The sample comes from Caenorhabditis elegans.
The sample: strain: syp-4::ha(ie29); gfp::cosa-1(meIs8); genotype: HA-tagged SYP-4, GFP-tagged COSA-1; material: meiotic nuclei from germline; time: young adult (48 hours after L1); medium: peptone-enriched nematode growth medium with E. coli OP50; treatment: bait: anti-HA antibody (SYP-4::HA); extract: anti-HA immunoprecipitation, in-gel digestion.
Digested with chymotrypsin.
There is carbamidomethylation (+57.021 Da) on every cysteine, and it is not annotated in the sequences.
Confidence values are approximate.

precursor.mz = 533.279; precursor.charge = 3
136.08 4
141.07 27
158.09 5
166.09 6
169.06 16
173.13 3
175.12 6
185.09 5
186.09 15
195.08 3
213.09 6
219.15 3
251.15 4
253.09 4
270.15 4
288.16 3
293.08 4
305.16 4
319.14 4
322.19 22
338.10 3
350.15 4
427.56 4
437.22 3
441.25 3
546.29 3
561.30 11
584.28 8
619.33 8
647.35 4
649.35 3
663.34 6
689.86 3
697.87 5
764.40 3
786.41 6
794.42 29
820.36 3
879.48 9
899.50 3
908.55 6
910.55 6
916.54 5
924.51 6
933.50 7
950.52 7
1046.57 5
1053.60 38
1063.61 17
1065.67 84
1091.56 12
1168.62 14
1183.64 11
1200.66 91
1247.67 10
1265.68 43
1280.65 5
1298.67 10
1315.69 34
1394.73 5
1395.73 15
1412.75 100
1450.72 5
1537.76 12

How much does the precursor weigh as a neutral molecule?
Evaluating 3 × (m/z − 1.00728) gives 1596.815 Da.

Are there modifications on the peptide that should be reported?
No, there is none to report.

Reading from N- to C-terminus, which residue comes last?
Phenylalanine, F.

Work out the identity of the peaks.
y1 (166.09); y2 (322.19); y3 (437.22); y4 (584.28); y6 (794.42); y7 (950.52); y8 (1063.61); y9 (1200.66); y10 (1315.69); y11 (1412.75); b2 (186.09); y2-NH3 (305.16); y7-NH3 (933.50); y8-NH3 (1046.57); y9-NH3 (1183.64); y10-NH3 (1298.67); y10-H2O²⁺ (649.35); y11-H2O (1394.73); y11-NH3 (1395.73); y11-H2O²⁺ (697.87); b2-NH3 (169.06); a2 (158.09); internal-PD-CO (185.09); internal-PD (213.09); internal-HL (251.15); internal-DH (253.09); internal-PDH (350.15); internal-PDHLR (619.33)

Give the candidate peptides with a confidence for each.
ANPDHLRPIFDRF (prob. 0.99)

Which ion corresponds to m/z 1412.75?
The identity of the m/z 1412.75 peak is y11: the last 11 residues (PDHLRPIFDRF), charge 1+.

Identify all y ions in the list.
y1, y2, y3, y4, y6, y7, y8, y9, y10 and y11.

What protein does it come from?
Probable calcium-binding mitochondrial carrier K02F3.2 (K02F3.2, Q21153), residues 52 to 64.